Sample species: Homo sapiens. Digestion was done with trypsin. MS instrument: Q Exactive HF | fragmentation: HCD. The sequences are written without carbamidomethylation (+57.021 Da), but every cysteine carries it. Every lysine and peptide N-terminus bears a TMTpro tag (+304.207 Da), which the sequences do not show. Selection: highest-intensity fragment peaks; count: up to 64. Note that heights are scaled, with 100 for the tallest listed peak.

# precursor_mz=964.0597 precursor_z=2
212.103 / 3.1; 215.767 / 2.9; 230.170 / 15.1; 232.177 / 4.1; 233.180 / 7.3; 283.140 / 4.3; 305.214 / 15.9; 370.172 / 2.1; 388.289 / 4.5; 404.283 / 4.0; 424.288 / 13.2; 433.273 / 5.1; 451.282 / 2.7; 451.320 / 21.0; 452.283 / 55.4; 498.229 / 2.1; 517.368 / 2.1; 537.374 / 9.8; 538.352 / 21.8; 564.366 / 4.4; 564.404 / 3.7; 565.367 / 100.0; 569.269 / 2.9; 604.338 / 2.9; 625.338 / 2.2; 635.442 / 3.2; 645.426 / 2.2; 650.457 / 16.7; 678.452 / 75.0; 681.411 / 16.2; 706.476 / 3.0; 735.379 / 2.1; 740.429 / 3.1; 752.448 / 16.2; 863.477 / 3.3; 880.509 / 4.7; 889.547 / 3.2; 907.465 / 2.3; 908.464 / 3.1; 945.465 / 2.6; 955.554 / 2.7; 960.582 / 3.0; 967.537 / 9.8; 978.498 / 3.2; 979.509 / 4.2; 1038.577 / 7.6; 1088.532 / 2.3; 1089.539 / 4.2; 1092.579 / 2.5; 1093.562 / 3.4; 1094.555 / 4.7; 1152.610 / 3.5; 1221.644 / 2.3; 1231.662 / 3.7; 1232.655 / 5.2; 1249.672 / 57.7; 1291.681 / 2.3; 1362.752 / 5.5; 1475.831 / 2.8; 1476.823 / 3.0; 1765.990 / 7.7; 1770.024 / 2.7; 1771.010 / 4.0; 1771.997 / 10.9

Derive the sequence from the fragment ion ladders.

The neutral mass of the precursor (m/z 964.0597, 2+) is 1926.105 Da.

y ions in order from the C-terminus, measured from water plus a proton (19.018):
y1 451.320: +432.302 = K(+304.21)
y2 538.352: +87.032 = S
y3 681.411: +143.059 = E(+14.02)
y4 752.448: +71.037 = A
y5 880.509: +128.061 = Q
y6 967.537: +87.028 = S
y7 1038.577: +71.040 = A
y8 1152.610: +114.033 = N
y9 1249.672: +97.062 = P
y10 1362.752: +113.080 = L/I
y11 1475.831: +113.079 = L/I
From the last y ion to the whole peptide (MH+): 451.28 = F with the terminal +304.21

b series, read from the N-terminus, starting from a proton (1.007):
b1 452.283: +451.276 = F with the terminal +304.21
b2 565.367: +113.084 = L/I
b3 678.452: +113.085 = L/I
b5 889.547: +211.095 = a gap that could be N + P
b6 960.582: +71.035 = A

The spectrum matches FLIPNASQAE[Methyl]SK, whose calculated mass is 1926.107 Da. Telling L from I takes more than these masses.

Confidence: strong, 90%
Labelled peaks: PN internal at 212.103; PNA internal at 283.140; intact tag at 305.214; PNAS internal at 370.172; a1 at 424.288; y1 at 451.320; b1 at 452.283; PNASQ internal at 498.229; a2 at 537.374; y2 at 538.352; b2 at 565.367; PNASQA internal at 569.269; y9^2+ at 625.338; a3 at 650.457; b3 at 678.452; y3 at 681.411; y4 at 752.448; y5-NH3 at 863.477; y5 at 880.509; b5 at 889.547; parent-NH3^2+ at 955.554; b6 at 960.582; y6 at 967.537; y7 at 1038.577; y8 at 1152.610; y9-H2O at 1231.662; y9-NH3 at 1232.655; y9 at 1249.672; y10 at 1362.752; y11 at 1475.831; y11 isotope at 1476.823